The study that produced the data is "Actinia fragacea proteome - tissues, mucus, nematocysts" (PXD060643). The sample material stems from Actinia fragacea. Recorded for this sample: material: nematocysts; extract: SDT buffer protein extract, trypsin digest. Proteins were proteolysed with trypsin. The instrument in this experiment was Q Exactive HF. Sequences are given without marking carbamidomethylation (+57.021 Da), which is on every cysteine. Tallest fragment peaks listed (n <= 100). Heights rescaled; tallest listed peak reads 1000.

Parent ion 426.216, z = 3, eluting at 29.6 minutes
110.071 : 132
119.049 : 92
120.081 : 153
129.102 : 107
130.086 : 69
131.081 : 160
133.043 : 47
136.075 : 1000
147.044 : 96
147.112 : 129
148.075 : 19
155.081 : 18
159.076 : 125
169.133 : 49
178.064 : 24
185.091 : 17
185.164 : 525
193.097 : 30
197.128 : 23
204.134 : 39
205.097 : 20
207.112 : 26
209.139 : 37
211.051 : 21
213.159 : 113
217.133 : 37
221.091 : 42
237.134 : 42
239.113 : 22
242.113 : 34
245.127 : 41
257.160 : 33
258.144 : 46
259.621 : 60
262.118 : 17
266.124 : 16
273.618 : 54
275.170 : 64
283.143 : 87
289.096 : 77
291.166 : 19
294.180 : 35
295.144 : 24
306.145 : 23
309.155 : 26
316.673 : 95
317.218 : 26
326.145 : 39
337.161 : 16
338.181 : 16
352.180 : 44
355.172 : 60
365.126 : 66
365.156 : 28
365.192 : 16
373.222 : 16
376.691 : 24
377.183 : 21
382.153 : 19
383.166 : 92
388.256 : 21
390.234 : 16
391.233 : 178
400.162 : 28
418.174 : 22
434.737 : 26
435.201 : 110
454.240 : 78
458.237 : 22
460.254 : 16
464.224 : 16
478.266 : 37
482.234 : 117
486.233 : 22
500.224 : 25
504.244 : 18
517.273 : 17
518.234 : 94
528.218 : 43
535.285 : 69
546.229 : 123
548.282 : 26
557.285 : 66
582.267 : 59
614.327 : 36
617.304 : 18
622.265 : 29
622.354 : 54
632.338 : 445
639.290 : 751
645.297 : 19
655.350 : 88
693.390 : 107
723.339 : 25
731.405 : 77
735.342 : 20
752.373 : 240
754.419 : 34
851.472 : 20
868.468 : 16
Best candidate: YGSTHVPGSPFK, probability 99%
Modifications: none
Elemental formula: C59H85N15O17
Calculated monoisotopic mass: 1275.6248 Da
Bond coverage: 10 of 11
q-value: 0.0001
Protein match: Filamin-A-like (LOC116305872, A0A6P8IWE9)
Observed mass: 1275.626 Da
Order not shown by the fragments: S3-T4
Fragment ions:
- 147.112: y1
- 294.180: y2
- 391.233: y3
- 478.266: y4
- 535.285: y5
- 632.338: y6
- 316.673: y6++
- 731.405: y7
- 868.468: y8
- 434.737: y8++
- 557.285: y11++
- 221.091: b2
- 546.229: b5
- 273.618: b5++
- 645.297: b6
- 129.102: y1-H2O
- 130.086: y1-NH3
- 373.222: y3-H2O
- 460.254: y4-H2O
- 517.273: y5-H2O
- 614.327: y6-H2O
- 548.282: y11-H2O++
- 528.218: b5-H2O
- 193.097: a2
- 518.234: a5
- 617.304: a6
- 242.113: internal PGS
- 326.145: internal STH
- 338.181: internal THV
- 383.166: internal GSTH
- 486.233: internal PGSPF
- 110.071: imm H
- 120.081: imm F
- 136.075: imm Y